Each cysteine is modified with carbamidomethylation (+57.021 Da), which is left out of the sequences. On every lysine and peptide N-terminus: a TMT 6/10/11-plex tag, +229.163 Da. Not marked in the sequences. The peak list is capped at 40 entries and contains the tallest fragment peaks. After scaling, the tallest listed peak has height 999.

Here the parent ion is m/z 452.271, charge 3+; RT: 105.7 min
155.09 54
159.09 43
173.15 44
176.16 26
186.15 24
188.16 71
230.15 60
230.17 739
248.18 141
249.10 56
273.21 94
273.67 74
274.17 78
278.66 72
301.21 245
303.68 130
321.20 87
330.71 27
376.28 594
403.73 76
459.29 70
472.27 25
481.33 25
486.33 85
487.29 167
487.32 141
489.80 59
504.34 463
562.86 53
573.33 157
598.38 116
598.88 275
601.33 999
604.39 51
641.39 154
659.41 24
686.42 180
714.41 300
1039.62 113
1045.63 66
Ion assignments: y1 +K at 376.28 | y2 +Q at 504.34 | y3 +H at 641.39 | y3 2+ at 321.20 | b1 +A at 301.21 | b2 +W at 487.29 | b3 +N at 601.33 | b4 +L at 714.41 | y2-H2O at 486.33 | a1 at 273.21 | a2 at 459.29 | a3 at 573.33 | a4 at 686.42 | immonium W at 159.09 | tag ion at 230.17
Proposed peptide: AWNLHQK
How sure: near certain
PTMs: only the fixed ones
Calculated monoisotopic mass: 1353.7923 Da
Backbone bonds with an ion: 6 of 6
From protein: D-glutamate cyclase, mitochondrial (DGLUCY, Q7Z3D6)
Residues: 379-385
Neutral mass: 1353.791 Da
Residues the ladder does not order: none

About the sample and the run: Sample source (organism): Homo sapiens. Conditions of this sample: material: lung tissue; clinical group: never-smoker lung adenocarcinoma without EGFR or ALK alteration; extract: tryptic peptides, high-pH reversed-phase fraction, global proteome; fraction: 21. The enzyme used for digestion was trypsin. Peptides were fragmented with HCD and the spectra were recorded on Q Exactive.